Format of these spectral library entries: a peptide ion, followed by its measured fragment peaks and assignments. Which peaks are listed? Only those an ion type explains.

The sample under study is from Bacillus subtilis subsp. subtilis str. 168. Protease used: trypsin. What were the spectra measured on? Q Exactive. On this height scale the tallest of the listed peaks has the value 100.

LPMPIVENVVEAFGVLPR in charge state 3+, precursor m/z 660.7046
102.055 10 immonium E
120.081 77 immonium F
229.119 8 internal VE
255.145 15 y2-NH3
272.171 19 y2
385.254 28 y3
484.321 16 y4
541.345 100 y5
688.416 40 y6
759.444 23 y7
888.488 70 y8
894.476 36 b8
987.562 13 y9
993.532 20 b9
ID confidence: 0.99

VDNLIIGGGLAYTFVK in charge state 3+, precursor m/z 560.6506
115.051 6 internal GG
120.081 28 immonium F
129.103 15 y1-H2O
130.087 15 y1-NH3
136.076 30 immonium Y
143.118 21 internal IG-CO
147.113 31 y1
171.113 11 internal IG
172.072 7 internal GGG
187.108 6 a2
199.181 14 internal LI-CO
200.140 19 internal NL-CO
207.113 13 internal AY-CO
215.103 14 b2
227.175 8 internal LI
228.134 25 internal NL
230.077 18 internal DN
235.108 7 internal AY
246.181 23 y2
249.124 15 internal TF
285.155 11 internal IGGG
318.145 12 internal AYT-H2O
329.146 67 b3
336.157 14 internal AYT
341.218 14 internal NLI
343.162 34 internal DNL
393.251 25 y3
394.176 14 internal YTF-H2O
412.187 8 internal YTF
414.235 33 a4
442.230 57 b4
456.245 22 internal DNLI
494.298 39 y4
527.318 7 a5
538.287 9 b5-NH3
555.316 31 b5
657.363 66 y5
728.399 100 y6
839.457 6 b9
841.478 7 y7
898.502 6 y8
955.522 8 y9
1012.546 50 y10
1125.630 7 y11
ID confidence: 0.99

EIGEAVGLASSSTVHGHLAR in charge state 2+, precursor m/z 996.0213
102.055 4 a1
175.119 12 y1
187.072 21 internal GE
201.087 6 internal EA
215.139 13 a2
246.157 11 y2
258.109 32 internal GEA
300.155 4 b3
357.177 7 internal GEAV
411.188 10 b4-H2O
482.224 7 b5-H2O
500.236 16 b5
553.323 24 y5
638.318 5 b7-H2O
690.380 17 y6
1064.557 17 y10
1151.593 46 y11
1222.627 43 y12
1335.711 13 y13
1392.736 100 y14
1491.801 14 y15
ID confidence: 0.99